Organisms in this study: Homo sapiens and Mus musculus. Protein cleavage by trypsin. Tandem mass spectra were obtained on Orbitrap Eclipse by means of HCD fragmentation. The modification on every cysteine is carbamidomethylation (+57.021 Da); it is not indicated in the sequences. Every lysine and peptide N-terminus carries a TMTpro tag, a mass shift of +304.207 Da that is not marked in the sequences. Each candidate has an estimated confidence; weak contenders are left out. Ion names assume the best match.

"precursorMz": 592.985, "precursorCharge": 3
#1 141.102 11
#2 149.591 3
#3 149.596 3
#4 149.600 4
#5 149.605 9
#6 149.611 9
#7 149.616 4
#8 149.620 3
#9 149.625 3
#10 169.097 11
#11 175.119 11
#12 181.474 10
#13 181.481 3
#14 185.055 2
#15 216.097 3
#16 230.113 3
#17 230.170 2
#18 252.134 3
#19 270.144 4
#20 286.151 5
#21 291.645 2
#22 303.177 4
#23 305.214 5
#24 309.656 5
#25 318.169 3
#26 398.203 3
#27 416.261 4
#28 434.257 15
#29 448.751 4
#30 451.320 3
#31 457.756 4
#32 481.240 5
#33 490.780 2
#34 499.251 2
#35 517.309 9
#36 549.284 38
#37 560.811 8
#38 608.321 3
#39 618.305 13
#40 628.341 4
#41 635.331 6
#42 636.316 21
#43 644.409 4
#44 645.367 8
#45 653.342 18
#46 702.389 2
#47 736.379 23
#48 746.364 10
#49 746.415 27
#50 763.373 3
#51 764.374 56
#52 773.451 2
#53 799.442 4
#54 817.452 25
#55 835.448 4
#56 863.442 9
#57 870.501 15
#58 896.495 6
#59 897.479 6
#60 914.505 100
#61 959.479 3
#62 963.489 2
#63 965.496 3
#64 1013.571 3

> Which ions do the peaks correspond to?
{"y8": 914.505, "b4": 764.374, "b2": 549.284, "y6": 746.415, "y7": 817.452, "a4": 736.379, "b3": 636.316, "b1": 434.257, "b3-H2O": 618.305, "int(PA-CO)": 141.102, "y1": 175.119, "int(PA)": 169.097, "b4-H2O": 746.364, "y4": 517.309, "b5": 863.442, "y5": 645.367, "y8-H2O": 896.495, "y8-NH3": 897.479, "y2-NH3": 286.151, "cleaved tag": 305.214, "a5": 835.448, "int(PAT)": 270.144, "y3": 416.261, "y8-H2O++": 448.751, "y5-NH3": 628.341, "y7-H2O": 799.442, "y8++": 457.756, "y2": 303.177, "int(PATQ)": 398.203, "int(TQ)": 230.113, "y9": 1013.571, "a3": 608.321, "int(PAT-H2O)": 252.134, "int(SQ)": 216.097, "int(PATQT)": 499.251}

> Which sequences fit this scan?
EDSQVPATQTLQR [very strong, 99%]

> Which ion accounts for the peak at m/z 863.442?
Peak at m/z 863.442, assigned b5: the first 5 residues (EDSQV), charge 1+.

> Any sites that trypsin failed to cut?
Zero missed sites.

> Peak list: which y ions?
y1, y2, y3, y4, y5, y6, y7, y8 and y9.

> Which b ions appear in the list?
b1, b2, b3, b4 and b5.